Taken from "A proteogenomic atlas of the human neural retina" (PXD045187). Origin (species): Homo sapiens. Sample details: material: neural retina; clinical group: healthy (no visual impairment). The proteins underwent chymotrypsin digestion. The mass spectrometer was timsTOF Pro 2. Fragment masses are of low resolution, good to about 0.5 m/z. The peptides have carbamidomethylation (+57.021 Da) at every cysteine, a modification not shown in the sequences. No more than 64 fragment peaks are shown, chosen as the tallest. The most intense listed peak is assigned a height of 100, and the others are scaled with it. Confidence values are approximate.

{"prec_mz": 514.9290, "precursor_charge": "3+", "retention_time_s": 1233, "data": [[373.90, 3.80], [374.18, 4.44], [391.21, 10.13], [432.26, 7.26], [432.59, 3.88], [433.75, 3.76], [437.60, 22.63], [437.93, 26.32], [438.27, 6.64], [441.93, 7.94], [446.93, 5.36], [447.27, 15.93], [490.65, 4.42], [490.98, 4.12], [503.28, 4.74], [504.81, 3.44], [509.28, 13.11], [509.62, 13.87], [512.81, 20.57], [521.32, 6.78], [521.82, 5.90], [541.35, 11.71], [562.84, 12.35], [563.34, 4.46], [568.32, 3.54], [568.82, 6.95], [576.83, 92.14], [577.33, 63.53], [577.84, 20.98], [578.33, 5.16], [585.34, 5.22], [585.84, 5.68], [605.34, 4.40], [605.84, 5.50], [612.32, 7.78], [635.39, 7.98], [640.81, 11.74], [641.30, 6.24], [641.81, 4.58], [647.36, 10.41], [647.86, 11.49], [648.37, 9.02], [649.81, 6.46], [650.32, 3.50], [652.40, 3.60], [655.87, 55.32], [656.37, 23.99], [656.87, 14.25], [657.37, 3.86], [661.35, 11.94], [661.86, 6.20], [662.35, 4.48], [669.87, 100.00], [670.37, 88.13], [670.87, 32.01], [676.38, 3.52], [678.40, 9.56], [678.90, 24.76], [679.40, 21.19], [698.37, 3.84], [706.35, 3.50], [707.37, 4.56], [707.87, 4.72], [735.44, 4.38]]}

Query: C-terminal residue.
Tryptophan (W).

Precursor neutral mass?
Mass (neutral) 1541.765 Da, computed as (m/z − 1.00728) × 3.

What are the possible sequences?
RIRDKPEEQWW
Chance of being right: 0.98

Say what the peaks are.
{"391.21": "y(2)", "541.35": "b(4)", "512.81": "b(8)²⁺", "576.83": "b(9)²⁺", "669.87": "b(10)²⁺", "509.28": "precursor-H2O³⁺"}